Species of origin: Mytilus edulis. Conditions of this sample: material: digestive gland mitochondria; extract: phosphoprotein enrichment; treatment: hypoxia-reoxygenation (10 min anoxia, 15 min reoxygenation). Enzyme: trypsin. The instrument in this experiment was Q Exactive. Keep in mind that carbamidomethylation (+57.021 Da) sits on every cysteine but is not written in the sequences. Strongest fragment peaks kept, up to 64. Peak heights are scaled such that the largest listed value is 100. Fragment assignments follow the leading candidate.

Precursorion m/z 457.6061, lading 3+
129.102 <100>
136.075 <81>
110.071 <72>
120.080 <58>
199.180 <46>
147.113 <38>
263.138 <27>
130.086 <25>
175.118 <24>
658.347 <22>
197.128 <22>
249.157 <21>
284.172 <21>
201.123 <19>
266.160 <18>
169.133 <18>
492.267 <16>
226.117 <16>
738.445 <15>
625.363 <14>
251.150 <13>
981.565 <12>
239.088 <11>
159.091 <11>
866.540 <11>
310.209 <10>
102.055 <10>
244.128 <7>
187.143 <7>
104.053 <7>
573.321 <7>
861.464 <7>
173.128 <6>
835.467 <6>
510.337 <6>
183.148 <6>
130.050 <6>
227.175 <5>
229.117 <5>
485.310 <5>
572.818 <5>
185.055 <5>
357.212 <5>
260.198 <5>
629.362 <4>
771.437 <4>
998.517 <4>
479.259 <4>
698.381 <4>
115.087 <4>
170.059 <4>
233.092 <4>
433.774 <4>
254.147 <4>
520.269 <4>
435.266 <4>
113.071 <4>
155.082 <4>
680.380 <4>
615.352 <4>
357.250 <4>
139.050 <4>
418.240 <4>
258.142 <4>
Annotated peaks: [(147.113, "y1"), (284.172, "y2"), (510.337, "y4"), (625.363, "y5"), (738.445, "y6"), (866.540, "y7"), (433.774, "y7^2"), (981.565, "y8"), (572.818, "y9^2"), (629.362, "y10^2"), (227.175, "b2"), (861.464, "b7"), (129.102, "y1-18"), (130.086, "y1-17"), (266.160, "y2-18"), (615.352, "b5-18"), (479.259, "b8-17^2"), (199.180, "a2"), (201.123, "internal-LD-28"), (229.117, "internal-LD"), (244.128, "internal-DK"), (251.150, "internal-LH"), (357.212, "internal-DKL"), (520.269, "internal-LYDK"), (110.071, "imm(H)"), (136.075, "imm(Y)"), (573.321, "y9^2 isotope")]
Plausible peptides:
- ILYDKLDILHK, probability 99%
Modified residues: none | Chemical formula: C65H107N15O17 | Theoretical neutral mass: 1369.7969 Da | Precursor error: -0.3 ppm | Cleavages seen: 9 of 10 | Neutral mass: 1369.796 Da | Residues the ladder does not order: none